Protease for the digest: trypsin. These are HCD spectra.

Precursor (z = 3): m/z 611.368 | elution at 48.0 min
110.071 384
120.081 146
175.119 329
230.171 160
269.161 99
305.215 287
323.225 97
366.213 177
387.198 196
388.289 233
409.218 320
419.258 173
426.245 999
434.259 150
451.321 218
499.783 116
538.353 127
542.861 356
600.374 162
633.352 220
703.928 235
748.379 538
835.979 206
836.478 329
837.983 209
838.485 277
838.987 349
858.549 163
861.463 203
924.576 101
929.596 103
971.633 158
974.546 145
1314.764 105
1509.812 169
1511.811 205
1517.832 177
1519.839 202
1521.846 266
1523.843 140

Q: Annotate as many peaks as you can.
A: 175.119 is y1; 305.215 is intact tag; 409.218 is y4-NH3; 419.258 is b1; 426.245 is y4; 542.861 is y7++; 600.374 is y8++; 633.352 is b3; 703.928 is b7++; 748.379 is b4; 858.549 is y5; 861.463 is b5; 971.633 is y6; 974.546 is b6; 1314.764 is y9

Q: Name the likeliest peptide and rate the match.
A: (tmtpro)-NVDDILK(tmtpro)PPGR (near certain)

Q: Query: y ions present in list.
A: y1, y4, y5, y6, y7, y8 and y9.

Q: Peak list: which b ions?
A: b1, b3, b4, b5, b6 and b7.